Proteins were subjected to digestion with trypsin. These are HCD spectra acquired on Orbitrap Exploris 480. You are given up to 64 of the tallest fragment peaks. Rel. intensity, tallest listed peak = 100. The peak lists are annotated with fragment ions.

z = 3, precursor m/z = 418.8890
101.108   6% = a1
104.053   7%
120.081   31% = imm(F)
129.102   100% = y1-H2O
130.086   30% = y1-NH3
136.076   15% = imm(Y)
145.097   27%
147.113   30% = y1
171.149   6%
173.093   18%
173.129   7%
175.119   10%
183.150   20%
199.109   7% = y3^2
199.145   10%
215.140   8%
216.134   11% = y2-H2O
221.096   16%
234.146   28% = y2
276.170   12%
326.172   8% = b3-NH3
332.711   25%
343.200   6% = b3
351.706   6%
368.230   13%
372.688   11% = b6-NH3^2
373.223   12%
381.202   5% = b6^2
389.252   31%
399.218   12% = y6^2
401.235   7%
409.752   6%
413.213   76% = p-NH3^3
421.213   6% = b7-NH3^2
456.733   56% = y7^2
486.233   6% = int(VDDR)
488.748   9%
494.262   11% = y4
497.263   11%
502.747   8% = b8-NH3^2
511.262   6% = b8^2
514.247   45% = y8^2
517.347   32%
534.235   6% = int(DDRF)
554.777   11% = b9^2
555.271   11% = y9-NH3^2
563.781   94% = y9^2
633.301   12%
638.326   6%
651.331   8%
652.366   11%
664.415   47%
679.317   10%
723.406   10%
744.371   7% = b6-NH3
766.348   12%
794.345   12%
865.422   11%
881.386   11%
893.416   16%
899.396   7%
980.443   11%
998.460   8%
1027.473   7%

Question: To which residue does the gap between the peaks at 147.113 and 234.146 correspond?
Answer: The match is serine (S): gap 87.033, residue mass 87.032.

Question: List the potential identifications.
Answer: {"KVDDRFPYSK": "secure"}

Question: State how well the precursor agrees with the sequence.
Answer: m/z (calc) = 418.8874; error = +3.8 ppm.